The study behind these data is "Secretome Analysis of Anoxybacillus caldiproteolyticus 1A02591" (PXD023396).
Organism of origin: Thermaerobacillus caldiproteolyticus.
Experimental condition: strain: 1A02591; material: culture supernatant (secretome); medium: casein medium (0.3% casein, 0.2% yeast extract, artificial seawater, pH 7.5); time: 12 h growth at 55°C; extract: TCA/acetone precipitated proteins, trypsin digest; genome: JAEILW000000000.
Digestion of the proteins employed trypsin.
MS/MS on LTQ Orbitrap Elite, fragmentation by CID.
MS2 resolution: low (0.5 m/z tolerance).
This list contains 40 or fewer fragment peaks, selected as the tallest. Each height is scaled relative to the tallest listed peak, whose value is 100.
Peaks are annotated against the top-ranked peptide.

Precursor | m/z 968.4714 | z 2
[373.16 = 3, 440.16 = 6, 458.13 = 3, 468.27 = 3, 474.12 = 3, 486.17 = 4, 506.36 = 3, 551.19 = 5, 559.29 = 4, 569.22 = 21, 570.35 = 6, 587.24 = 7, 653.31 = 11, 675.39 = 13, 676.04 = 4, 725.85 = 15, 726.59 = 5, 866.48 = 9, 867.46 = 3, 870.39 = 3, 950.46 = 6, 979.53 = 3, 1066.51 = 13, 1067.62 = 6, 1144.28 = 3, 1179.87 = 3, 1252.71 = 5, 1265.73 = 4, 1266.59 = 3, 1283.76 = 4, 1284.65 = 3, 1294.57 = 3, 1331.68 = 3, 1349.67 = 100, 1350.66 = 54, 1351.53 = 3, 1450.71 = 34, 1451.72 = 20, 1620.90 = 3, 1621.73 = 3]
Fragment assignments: 506.36 y4; 653.31 y5 +F; 866.48 y7 +NV; 979.53 y8 +I; 1066.51 y9 +S; 1252.71 y11 +GE; 1349.67 y12 +P; 675.39 y12^2+; 1450.71 y13 +T; 725.85 y13^2+; 1620.90 y15 +GI; 373.16 b3 +EWG; 486.17 b4 +I; 587.24 b5 +T; 870.39 b8 +PGE; 1283.76 b12; 1331.68 y12-H2O; 468.27 b4-H2O; 569.22 b5-H2O; 1265.73 b12-H2O; 458.13 a4; 559.29 a5; 570.35 b5-H2O iso1; 867.46 y7 iso1; 1067.62 y9 iso1; 1284.65 b12 iso1; 1350.66 y12 iso1; 1451.72 y13 iso1; 1621.73 y15 iso1
Likeliest peptide: EWGITPGESINVFETEK (prob. 0.99)
Modified residues: none
Formula: C87H130N20O30
Calculated mass: 1934.9262 Da
Intensity explained: 89%
Backbone bonds with an ion: 10 of 16
Source protein: Putative amidohydrolase (HNR31_001175, A0A7W0BYB6)
Organism: Thermaerobacillus caldiproteolyticus
Precursor neutral mass: 1934.928 Da
Residues the ladder does not order: E1-W2, G7-E8, N11-V12, E14-K17